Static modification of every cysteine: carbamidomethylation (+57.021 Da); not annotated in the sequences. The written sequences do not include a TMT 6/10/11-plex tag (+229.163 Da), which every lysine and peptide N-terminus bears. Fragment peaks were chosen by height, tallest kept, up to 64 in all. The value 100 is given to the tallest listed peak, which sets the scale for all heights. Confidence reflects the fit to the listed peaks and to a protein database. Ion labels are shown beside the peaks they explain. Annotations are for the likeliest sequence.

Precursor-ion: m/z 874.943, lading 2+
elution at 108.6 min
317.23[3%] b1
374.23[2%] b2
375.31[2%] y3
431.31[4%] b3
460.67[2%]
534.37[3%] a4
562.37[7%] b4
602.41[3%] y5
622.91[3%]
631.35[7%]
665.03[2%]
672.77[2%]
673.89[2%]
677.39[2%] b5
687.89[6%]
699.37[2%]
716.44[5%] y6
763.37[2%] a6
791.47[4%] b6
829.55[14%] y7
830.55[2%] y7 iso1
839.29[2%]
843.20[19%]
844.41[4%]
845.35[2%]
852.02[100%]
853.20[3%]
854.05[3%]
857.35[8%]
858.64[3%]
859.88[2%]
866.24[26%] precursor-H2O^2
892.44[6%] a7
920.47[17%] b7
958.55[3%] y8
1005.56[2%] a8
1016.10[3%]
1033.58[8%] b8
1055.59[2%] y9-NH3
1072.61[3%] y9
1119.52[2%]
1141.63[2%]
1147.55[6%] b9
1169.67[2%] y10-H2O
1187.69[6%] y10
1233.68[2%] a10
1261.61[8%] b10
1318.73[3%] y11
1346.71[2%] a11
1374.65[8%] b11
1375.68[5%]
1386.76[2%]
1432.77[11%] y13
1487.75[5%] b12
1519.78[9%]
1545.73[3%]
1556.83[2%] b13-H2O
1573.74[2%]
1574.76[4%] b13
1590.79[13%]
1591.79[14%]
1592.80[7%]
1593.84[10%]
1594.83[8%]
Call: SGGMS[Formyl]NELNNIISR - very likely
Modifications: formylation on S5 | Formula: C68[13C]4H122N21[15N]O26S | Calculated monoisotopic mass: 1747.8726 Da | Intensity explained: 42% | Bond coverage: 13 of 13 | From protein: ATP-citrate synthase (ACLY, P53396) | Residues: 663-676

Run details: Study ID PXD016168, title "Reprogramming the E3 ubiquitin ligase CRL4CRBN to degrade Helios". Taxon: Homo sapiens. Experimental condition: run type: fraction series; strain: Jurkat; material: cells; health: T-cell acute lymphoblastic leukemia cell line; time: 4 hours; tmt channels: vehicle (DMSO) x3, ALV1 1 µM, ALV2 1 µM; fraction: 22. The digesting enzyme was trypsin. The mass spectrometer used was Orbitrap Fusion Lumos, with CID as the fragmentation method. Expect fragment mass errors of up to 0.5 m/z.